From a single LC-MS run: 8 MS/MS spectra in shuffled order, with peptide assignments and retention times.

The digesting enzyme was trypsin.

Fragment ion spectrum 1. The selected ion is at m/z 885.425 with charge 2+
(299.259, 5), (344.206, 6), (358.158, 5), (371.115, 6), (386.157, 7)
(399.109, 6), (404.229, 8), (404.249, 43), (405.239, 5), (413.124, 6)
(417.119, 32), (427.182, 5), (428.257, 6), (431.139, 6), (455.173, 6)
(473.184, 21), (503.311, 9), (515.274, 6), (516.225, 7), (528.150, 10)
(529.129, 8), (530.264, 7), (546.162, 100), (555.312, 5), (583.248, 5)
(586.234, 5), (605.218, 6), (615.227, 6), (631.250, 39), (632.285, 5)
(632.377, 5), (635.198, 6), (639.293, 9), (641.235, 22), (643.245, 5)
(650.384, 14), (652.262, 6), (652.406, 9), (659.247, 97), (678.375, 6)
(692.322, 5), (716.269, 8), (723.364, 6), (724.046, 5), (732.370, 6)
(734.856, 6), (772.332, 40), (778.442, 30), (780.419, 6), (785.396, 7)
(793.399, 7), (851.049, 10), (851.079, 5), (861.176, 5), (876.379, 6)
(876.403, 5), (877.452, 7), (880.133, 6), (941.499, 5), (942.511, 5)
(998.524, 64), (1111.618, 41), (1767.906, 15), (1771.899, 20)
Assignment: DADDEIIGYQFVSLGK, 99%
Fragment annotation:
358.16: int(DEI)
399.11: b4-18
404.25: y4
417.12: b4
431.14: int(ADDE)
473.18: int(DDEI)
503.31: y5
528.15: b5-18
546.16: b5
631.25: a6
632.38: y6-18
641.24: b6-18
650.38: y6
659.25: b6
772.33: b7
778.44: y7
941.50: y8
942.51: y8 M+1
998.52: y9
1111.62: y10
RT: 74.5 min

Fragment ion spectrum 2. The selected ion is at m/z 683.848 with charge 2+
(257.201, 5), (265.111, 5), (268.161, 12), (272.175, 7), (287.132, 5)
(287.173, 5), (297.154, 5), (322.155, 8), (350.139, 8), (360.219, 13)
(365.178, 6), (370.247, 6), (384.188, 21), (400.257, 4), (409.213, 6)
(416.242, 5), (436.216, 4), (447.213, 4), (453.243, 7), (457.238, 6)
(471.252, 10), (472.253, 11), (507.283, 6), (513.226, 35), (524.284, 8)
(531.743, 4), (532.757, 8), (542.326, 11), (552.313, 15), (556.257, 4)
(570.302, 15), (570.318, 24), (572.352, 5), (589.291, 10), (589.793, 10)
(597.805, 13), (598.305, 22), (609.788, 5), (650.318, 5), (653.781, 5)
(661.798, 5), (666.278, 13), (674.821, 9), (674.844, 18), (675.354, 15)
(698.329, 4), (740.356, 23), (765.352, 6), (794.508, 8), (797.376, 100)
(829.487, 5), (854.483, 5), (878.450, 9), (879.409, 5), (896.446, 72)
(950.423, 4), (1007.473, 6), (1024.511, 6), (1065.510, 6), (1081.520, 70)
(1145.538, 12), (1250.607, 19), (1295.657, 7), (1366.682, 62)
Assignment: ATLGQVGNIDHEL, 99%
Fragment annotation:
268.16: b3-18
453.24: b5-18
471.25: b5
513.23: y4
532.76: y10-17^2
542.33: a6
552.31: b6-18
570.32: b6
589.29: y11-17^2
589.79: y11-17^2 M+1
597.81: y11^2
609.79: b12-17^2
674.84: prec-18^2
740.36: y6
797.38: y7
854.48: b9
878.45: y8-18
879.41: y8-17
896.45: y8
1007.47: y9-17
1024.51: y9
1081.52: y10
1295.66: y12
RT: 47.1 min

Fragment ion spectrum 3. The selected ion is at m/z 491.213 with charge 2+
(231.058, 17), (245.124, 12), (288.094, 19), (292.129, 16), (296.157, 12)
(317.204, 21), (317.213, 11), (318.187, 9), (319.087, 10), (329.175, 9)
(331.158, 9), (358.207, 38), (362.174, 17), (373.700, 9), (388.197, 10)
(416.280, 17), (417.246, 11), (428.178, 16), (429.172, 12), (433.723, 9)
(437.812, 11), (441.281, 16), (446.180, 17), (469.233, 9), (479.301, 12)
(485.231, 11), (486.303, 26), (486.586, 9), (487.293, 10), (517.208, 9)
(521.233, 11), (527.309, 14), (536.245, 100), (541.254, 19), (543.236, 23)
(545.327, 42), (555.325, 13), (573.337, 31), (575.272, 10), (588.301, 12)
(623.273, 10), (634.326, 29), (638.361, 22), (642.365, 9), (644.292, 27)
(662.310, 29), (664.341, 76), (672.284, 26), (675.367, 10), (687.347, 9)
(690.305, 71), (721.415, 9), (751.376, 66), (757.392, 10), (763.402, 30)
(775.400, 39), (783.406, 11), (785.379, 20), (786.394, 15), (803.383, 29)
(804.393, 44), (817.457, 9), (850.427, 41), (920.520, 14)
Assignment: DDSKPFIC(+57.02), 99%
Fragment annotation:
231.06: b2
292.13: y2
331.16: int(DSK)
358.21: int(PFI)
428.18: b4-18
446.18: b4
486.30: int(KPFI)
536.25: y4
543.24: b5
662.31: a6
664.34: y5
672.28: b6-18
690.31: b6
751.38: y6
785.38: b7-18
803.38: b7
RT: 22.7 min

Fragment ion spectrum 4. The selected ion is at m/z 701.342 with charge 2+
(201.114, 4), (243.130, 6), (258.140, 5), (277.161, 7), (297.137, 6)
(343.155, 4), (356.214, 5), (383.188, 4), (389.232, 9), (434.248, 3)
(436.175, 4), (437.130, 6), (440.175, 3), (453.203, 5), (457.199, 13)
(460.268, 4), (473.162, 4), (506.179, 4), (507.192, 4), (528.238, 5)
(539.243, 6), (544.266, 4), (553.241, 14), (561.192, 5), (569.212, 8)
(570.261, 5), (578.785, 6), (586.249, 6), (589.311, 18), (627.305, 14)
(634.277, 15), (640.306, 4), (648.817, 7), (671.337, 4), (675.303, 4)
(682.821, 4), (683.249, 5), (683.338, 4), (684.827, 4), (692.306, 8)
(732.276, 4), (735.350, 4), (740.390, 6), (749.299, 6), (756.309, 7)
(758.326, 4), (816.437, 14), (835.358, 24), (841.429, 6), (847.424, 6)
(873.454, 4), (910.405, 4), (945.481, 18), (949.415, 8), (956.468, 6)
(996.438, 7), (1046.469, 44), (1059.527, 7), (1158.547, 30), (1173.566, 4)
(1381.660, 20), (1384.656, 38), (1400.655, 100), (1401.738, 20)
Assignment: DLNNENLEALEK, 99%
Fragment annotation:
258.14: y2-18
343.16: b3
389.23: y3
440.18: b4-17
457.20: b4
460.27: y4
569.21: b5-17
578.79: y10-17^2
586.25: b5
589.31: y5
683.25: b6-17
816.44: y7
945.48: y8
996.44: b9-17
1059.53: y9
1173.57: y10
RT: 38.0 min

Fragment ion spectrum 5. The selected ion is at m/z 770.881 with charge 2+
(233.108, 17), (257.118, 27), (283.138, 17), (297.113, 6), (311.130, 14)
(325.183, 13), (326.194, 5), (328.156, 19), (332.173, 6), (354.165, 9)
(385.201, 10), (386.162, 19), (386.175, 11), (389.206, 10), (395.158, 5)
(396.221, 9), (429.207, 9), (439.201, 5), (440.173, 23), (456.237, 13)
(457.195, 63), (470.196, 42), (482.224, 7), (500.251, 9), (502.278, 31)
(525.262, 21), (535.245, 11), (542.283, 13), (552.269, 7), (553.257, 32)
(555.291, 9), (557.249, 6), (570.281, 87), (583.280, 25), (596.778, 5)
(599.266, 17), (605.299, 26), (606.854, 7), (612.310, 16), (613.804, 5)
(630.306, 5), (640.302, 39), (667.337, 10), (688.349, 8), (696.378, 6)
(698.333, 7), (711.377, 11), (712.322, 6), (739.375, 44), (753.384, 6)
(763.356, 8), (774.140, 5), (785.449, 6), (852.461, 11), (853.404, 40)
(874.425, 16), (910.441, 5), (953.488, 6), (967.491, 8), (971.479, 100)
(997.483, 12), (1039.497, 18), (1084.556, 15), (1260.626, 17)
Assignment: ANAAELPWGEIGVDV, 99%
Fragment annotation:
233.11: y2
257.12: b3
311.13: b4-17
328.16: b4
332.17: y3
386.16: int(NAAE)
389.21: y4
429.21: a5
439.20: b5-18
440.17: b5-17
457.20: b5
502.28: y5
552.27: b6-18
553.26: b6-17
570.28: b6
583.28: int(PWGEI)
640.30: int(PWGEIG)
667.34: b7
688.35: y7
853.40: b8
874.43: y8
910.44: b9
953.49: y9-18
971.48: y9
1039.50: b10
1084.56: y10
RT: 84.8 min

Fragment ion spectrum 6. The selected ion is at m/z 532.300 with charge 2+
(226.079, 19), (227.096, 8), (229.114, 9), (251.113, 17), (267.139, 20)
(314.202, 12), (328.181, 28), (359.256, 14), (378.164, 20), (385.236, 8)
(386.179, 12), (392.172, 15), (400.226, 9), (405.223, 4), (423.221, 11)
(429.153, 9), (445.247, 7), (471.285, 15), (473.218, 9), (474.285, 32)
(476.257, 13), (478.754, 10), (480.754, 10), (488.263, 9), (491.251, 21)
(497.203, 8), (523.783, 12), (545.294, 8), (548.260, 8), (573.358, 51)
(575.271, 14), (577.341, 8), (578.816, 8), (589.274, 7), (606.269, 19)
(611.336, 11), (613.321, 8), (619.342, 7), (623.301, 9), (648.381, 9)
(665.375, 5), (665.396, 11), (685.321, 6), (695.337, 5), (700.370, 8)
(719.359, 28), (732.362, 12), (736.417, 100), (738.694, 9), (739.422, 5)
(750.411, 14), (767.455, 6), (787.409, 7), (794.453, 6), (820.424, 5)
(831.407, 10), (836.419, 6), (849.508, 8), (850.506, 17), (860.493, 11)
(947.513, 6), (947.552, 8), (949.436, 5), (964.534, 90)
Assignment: VDLYVDLVK, 99%
Fragment annotation:
328.18: b3
378.16: int(YVD)
474.29: y4
491.25: b4
523.78: prec-17^2
573.36: y5
736.42: y6
849.51: y7
947.51: y8-17
964.53: y8
RT: 54.8 min

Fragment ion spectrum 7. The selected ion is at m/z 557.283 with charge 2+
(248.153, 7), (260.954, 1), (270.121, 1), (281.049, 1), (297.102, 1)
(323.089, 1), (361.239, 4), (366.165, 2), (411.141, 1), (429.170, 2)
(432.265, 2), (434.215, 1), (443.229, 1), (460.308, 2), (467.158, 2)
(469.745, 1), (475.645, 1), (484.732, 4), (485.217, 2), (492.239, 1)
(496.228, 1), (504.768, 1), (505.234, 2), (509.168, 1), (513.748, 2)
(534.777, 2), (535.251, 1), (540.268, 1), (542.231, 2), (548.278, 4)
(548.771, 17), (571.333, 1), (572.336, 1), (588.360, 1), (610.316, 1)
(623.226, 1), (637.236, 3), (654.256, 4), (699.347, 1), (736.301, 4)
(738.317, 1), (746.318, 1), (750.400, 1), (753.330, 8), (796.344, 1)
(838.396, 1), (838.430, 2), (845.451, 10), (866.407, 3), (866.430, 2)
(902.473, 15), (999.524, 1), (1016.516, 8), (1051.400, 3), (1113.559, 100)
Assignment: PNGPC(+57.02)QVITK, 99%
Fragment annotation:
361.24: y3
443.23: y8-17^2
460.31: y4
485.22: int(PC(+57.02)QV)
509.17: b5-17
548.28: prec-18^2
548.77: prec-17^2
571.33: y5-17
588.36: y5
637.24: b6-17
654.26: b6
699.35: int(PC(+57.02)QVIT)
736.30: b7-17
753.33: b7
845.45: y7
866.43: b8
902.47: y8
1016.52: y9
1113.56: prec
RT: 10.8 min

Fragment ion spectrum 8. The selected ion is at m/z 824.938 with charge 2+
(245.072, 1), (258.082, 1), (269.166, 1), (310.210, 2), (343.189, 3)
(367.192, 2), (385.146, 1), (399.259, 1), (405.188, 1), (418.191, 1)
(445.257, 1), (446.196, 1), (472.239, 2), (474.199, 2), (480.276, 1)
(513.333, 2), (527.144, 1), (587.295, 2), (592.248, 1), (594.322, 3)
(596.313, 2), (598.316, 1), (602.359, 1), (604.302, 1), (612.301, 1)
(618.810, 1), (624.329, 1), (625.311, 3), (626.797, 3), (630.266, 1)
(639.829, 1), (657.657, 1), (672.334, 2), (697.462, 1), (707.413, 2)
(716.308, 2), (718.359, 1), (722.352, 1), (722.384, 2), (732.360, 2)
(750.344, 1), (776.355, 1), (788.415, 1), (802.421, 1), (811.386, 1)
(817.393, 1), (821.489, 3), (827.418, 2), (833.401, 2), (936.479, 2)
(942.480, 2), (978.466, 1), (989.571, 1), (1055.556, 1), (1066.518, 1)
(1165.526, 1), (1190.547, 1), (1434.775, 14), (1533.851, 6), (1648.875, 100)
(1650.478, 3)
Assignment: DVKEDEIILNIGYK, 99%
Fragment annotation:
367.19: y3
472.24: b4
480.28: y4
594.32: y5
707.41: y6
716.31: b6
811.39: b7-18
942.48: b8
1055.56: b9
1434.78: y12
1533.85: y13
1648.88: prec
RT: 56.1 min